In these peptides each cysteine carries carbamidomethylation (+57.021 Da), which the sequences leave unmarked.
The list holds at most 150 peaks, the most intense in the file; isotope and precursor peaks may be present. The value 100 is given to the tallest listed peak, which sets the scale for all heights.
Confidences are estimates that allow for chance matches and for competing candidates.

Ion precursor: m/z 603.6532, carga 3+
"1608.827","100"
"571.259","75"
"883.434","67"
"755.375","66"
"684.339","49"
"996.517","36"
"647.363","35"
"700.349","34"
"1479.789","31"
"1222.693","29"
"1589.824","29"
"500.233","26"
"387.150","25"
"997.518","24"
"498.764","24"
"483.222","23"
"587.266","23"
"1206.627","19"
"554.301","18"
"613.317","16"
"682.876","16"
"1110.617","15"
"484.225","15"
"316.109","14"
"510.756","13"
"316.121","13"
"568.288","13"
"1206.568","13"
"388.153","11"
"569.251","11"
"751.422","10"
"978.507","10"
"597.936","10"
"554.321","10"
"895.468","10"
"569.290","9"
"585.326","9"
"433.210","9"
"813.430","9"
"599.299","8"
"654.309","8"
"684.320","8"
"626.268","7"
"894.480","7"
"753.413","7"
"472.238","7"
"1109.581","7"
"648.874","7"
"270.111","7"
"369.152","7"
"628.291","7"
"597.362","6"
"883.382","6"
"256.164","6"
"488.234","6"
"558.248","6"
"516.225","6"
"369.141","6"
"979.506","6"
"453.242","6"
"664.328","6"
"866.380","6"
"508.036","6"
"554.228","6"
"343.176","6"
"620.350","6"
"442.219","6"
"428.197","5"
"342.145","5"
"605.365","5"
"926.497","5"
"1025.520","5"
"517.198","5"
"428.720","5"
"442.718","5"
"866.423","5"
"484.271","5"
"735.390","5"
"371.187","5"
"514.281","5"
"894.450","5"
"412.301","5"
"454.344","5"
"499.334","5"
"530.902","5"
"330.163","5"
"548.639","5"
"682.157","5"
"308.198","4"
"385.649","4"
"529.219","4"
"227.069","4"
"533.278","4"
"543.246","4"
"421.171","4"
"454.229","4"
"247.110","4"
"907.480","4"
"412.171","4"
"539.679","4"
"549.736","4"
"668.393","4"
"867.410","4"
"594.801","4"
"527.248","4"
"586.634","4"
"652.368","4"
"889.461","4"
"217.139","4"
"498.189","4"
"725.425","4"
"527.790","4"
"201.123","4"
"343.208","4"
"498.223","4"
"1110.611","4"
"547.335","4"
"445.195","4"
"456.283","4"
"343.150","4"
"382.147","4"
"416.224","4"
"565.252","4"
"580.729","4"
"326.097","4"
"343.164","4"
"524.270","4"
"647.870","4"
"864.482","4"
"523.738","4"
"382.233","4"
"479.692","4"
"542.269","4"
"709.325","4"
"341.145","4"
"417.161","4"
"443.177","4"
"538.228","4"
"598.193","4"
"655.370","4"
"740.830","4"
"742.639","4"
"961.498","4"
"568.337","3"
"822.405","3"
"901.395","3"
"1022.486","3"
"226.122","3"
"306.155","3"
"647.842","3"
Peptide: TVEDAAILLQAISGHDR
ID confidence: secure
Calculated mass: 1807.9428 Da; Error: -2.8 ppm; Intensity explained: 50%; Source protein: Glutamyl-tRNA(Gln) amidotransferase subunit A (gatA, B2UMP4); Observed mass: 1807.938 Da
Interpreted peaks: 201.123: b2; 256.164: int AAI; 330.163: b3; 387.150: int EDAA; 388.153: int EDAA M+1; 433.210: y8-H2O++; 442.219: y8++; 442.718: y8++ M+1; 445.195: b4; 488.234: a5; 498.223: b5-H2O; 498.764: y9++; 516.225: b5; 554.228: y5-NH3; 569.251: b6-H2O; 571.259: y5; 587.266: b6; 647.363: y12++; 647.870: y12++ M+1; 682.876: y13++; 684.339: y6; 700.349: b7; 755.375: y7; 813.430: b8; 866.423: y8-NH3; 883.434: y8; 978.507: y9-H2O; 979.506: y9-H2O M+1; 996.517: y9; 997.518: y9 M+1; 1109.581: y10; 1222.693: y11; 1479.789: y14; 1608.827: y15

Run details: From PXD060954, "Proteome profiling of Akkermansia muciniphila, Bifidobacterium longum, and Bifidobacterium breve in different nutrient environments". The specimen is from Akkermansia muciniphila ATCC BAA-835. Sample details: strain: ATCC BAA-835; treatment: monoculture; medium: BHI base medium; material: cell pellet; time: 24 h. The digest was prepared with trypsin. Acquisition instrument: timsTOF Pro.